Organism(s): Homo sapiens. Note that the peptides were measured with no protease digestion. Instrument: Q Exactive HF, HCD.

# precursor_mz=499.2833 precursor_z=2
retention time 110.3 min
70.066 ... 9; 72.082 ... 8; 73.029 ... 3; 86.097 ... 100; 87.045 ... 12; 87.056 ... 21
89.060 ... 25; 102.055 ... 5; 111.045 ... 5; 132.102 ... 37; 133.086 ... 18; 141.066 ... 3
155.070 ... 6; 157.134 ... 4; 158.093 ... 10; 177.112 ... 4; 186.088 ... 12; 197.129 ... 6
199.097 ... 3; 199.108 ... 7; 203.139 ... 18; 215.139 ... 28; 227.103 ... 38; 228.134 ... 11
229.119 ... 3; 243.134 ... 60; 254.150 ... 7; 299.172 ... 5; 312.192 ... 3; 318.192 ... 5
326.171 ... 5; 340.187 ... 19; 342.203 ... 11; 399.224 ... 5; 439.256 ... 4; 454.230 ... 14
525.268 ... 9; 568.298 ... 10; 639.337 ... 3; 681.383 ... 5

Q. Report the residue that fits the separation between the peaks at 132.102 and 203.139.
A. A gap of 71.037 fits alanine (A), residue mass 71.037.

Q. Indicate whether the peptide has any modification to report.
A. No, there is none to report.

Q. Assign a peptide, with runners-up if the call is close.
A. LEVPEINAL
Confidence: 98%
Could also be: none

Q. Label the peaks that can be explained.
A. Imm-P 70.066, Imm-V 72.082, Imm-L/I 86.097, Imm-N 87.056, Imm-E 102.055, y1 132.102, int. NA-CO 158.093, int. NA 186.088, int. VP 197.129, int. PE-CO 199.108, y2 203.139, a2 215.139, int. PE 227.103, int. IN 228.134, int. EV 229.119, b2 243.134, y3-H2O 299.172, int. EVP 326.171, int. PEI 340.187, b3 342.203, b4 439.256, int. PEIN 454.230, int. PEINA 525.268, b5 568.298, y6-NH3 639.337, b6 681.383